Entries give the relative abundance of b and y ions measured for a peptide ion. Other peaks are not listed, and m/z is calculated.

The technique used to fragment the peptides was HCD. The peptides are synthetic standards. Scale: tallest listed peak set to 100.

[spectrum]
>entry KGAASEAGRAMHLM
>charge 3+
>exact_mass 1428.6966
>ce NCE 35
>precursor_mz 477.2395
#MZ	height %	assignment
110.0708	100.0	Imm-H
150.0583	31.0	y1
186.1237	4.0	b2
257.1608	4.0	b3
263.1424	27.0	y2
328.1979	4.0	b4
400.2013	9.0	y3
414.7198	5.0	b9^2
450.2383	8.0	b10^2
508.2442	4.0	y9^2
515.7585	56.0	b11^2
544.2725	4.0	b6
551.7603	6.0	y10^2
584.2880	93.0	b12^2
587.2788	12.0	y11^2
622.7974	7.0	y12^2
651.3081	30.0	y13^2
815.4015	8.0	y7
886.4386	9.0	y8
1030.5099	11.0	b11
1102.5132	9.0	y10

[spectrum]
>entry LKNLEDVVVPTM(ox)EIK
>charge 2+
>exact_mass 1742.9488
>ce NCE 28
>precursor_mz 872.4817
#MZ	height %	assignment
147.1128	5.0	y1
260.1969	5.0	y2
356.2292	35.0	b3
389.2395	3.0	y3
469.3133	19.0	b4
598.3559	9.0	b5
637.3225	4.0	y5
713.3828	10.0	b6
734.3753	100.0	y6
812.4512	19.0	b7
815.9396	12.0	y14^2
833.4437	32.0	y7
911.5197	17.0	b8
932.5121	30.0	y8
1010.5881	37.0	b9
1031.5806	12.0	y9
1146.6075	16.0	y10
1275.6500	22.0	y11
1388.7341	36.0	y12

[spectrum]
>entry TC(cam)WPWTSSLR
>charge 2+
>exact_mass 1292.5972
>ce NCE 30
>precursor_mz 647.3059
#MZ	height %	assignment
175.1190	3.0	y1
262.0856	50.0	b2
375.2350	1.0	y3
423.7271	9.0	y7^2
448.1649	5.0	b3
462.2671	4.0	y4
516.7667	10.0	y8^2
563.3148	8.0	y5
749.3940	8.0	y6
846.4468	100.0	y7
1032.5261	32.0	y8

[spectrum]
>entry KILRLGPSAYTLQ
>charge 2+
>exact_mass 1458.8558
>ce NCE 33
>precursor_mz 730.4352
#MZ	height %	assignment
147.0764	100.0	y1
242.1863	3.0	b2
260.1605	46.0	y2
361.2082	5.0	y3
433.2845	2.0	b8^2
468.8031	14.0	b9^2
511.3715	8.0	b4
524.2715	3.0	y4
550.3348	19.0	b10^2
600.8586	35.0	b11^2
624.4556	5.0	b5
657.4006	15.0	b12^2
681.4770	8.0	b6
779.3934	2.0	y7
865.5618	3.0	b8
936.5989	14.0	b9
1099.6622	16.0	b10
1105.6000	2.0	y10
1200.7100	14.0	b11
1218.6841	5.0	y11
1313.7939	7.0	b12
1331.7682	2.0	y12